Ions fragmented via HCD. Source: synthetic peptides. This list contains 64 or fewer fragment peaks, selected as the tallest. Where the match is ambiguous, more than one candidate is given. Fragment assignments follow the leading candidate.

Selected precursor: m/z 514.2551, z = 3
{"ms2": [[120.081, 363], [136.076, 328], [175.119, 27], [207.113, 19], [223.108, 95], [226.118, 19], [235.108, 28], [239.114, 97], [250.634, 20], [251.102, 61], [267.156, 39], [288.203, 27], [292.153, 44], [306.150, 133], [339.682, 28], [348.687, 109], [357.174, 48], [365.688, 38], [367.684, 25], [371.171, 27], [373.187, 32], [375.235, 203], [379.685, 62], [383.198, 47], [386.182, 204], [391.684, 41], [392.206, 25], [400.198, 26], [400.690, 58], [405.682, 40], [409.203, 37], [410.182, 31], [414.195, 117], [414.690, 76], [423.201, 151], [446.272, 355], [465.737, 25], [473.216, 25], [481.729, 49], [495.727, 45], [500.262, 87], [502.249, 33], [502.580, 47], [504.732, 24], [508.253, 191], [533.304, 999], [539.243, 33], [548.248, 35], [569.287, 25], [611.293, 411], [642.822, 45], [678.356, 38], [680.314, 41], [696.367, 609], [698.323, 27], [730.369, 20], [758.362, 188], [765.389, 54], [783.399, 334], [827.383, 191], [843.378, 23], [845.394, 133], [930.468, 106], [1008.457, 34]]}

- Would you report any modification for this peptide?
  None.

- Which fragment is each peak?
  y1 +R 175.12 | y2 +I 288.20 | y3 +S 375.24 | y4 +A 446.27 | y5 +S 533.30 | y5^2 267.16 | y6 +Y 696.37 | y6^2 348.69 | y7 +S 783.40 | y7^2 392.21 | y8 +F 930.47 | y8^2 465.74 | b2 +TH 239.11 | b3 +F 386.18 | b5 +PQ 611.29 | b5^2 306.15 | b6 +F 758.36 | b6^2 379.69 | b7 +S 845.39 | b7^2 423.20 | b8 +Y 1008.46 | b8^2 504.73 | b9^2 +S 548.25 | y6-H2O 678.36 | y6-H2O^2 339.68 | y7-H2O 765.39 | y7-H2O^2 383.20 | y10-H2O^2 569.29 | y11-H2O^2 642.82 | b6-NH3^2 371.17 | b7-H2O 827.38 | b7-H2O^2 414.20 | b7-NH3^2 414.69 | b8-H2O^2 495.73 | b9-H2O^2 539.24 | a6 730.37 | prec-H2O^3 508.25 | internal FS-CO 207.11 | internal SY-CO 223.11 | internal PQ 226.12 | internal FS 235.11 | internal SY 251.10 | internal FPQ 373.19 | imm. F 120.08 | imm. Y 136.08

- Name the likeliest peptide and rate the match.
  THFPQFSYSASIR 0.99